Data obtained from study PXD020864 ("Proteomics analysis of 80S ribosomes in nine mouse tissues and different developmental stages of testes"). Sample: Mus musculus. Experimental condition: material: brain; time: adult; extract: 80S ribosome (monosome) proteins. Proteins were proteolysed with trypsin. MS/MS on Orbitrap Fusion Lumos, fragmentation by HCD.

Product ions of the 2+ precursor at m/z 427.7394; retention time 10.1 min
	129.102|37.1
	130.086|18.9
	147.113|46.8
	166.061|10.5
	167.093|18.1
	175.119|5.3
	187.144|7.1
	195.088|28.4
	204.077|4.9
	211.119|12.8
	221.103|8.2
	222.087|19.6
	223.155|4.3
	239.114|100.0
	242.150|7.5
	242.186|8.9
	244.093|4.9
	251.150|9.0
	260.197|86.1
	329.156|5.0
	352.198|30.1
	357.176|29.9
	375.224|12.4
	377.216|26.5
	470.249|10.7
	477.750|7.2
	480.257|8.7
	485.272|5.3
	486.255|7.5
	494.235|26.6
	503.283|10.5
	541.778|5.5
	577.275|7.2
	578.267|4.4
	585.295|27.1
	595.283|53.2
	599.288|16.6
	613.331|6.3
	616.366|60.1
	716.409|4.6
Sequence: THLQDLK 99%
Formula: C37H63N11O12 | Monoisotopic mass: 853.4658 Da | Error: -1.8 ppm | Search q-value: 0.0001 | Observed mass: 853.464 Da
Assignments: y1-H2O (129.102), y1-NH3 (130.086), y1 (147.113), a2 (211.119), b2-H2O (221.103), int HL-CO (223.155), b2 (239.114), int LQ (242.150), y2-H2O (242.186), int QD (244.093), int HL (251.150), y2 (260.197), b3 (352.198), int LQD (357.176), y3 (375.224), y6 2+ (377.216), b4 (480.257), y4-H2O (485.272), y4-NH3 (486.255), int HLQD (494.235), y4 (503.283), b5-H2O (577.275), b5 (595.283), y5 (616.366)